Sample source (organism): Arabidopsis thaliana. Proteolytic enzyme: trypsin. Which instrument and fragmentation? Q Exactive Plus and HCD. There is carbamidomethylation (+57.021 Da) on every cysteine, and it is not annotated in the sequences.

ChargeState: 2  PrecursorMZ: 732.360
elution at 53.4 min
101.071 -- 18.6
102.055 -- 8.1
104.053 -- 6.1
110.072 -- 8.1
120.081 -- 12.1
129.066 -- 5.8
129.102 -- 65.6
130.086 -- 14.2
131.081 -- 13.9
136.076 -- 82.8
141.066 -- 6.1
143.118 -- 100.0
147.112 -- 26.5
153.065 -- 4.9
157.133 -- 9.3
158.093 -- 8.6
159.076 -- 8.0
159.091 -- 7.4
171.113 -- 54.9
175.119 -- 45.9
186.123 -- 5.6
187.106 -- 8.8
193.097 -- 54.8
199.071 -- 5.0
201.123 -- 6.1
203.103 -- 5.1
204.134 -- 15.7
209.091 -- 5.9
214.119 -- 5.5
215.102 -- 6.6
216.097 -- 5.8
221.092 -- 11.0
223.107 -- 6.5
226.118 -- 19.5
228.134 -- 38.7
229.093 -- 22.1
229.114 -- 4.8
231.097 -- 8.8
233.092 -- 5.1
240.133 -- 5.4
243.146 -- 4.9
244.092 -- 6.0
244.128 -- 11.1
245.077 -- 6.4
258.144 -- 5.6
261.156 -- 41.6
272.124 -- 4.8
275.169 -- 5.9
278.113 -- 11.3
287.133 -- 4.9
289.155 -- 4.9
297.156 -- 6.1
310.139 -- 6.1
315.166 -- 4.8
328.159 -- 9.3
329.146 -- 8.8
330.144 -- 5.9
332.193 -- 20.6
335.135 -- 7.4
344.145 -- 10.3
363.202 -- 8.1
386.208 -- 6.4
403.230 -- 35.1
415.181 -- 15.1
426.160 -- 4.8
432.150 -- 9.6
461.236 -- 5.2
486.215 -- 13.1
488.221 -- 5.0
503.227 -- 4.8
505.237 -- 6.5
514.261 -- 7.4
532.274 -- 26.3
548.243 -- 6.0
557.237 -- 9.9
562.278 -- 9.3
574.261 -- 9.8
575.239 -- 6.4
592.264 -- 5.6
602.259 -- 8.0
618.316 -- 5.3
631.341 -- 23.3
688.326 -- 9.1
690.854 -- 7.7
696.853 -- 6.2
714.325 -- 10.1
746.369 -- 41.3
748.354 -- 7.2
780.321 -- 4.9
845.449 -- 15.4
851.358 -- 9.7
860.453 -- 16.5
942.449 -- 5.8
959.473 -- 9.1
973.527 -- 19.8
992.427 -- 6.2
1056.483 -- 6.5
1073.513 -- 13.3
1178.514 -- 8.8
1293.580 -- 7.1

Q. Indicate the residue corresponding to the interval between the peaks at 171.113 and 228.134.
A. Measured gap 57.021 versus residue mass 57.021: a match to glycine (G).

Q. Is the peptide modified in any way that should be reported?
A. No.

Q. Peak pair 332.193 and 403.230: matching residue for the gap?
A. Peak-to-peak difference 71.037; matches alanine (A), residue mass 71.037.

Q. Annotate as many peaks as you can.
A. E immonium (102.055); y1-H2O (129.102); y1-NH3 (130.086); Y immonium (136.076); a2 (143.118); y1 (147.112); b2 (171.113); internal NV-CO (186.123); internal VD-CO (187.106); internal GY-CO (193.097); internal NV (214.119); internal VD (215.102); internal GY (221.092); b3 (228.134); internal NN (229.093); y2-H2O (243.146); y2-NH3 (244.128); y2 (261.156); internal EAA (272.124); internal YN (278.113); y3-NH3 (315.166); internal NNV (328.159); internal NVD (329.146); y3 (332.193); internal GYN (335.135); internal DVE (344.145); y4-NH3 (386.208); y4 (403.230); internal DVEA (415.181); b5-NH3 (488.221); b5 (505.237); y5-H2O (514.261); y5 (532.274); b6-NH3 (602.259); y6 (631.341); y13-NH3++ (688.326); y7 (746.369); y8 (845.449); y9-NH3 (942.449); y9 (959.473); y10-NH3 (1056.483); y10 (1073.513)

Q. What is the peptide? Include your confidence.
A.
1) AVGYNNVDVEAANK [0.99]

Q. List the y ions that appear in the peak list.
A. y1, y2, y3, y4, y5, y6, y7, y8, y9 and y10.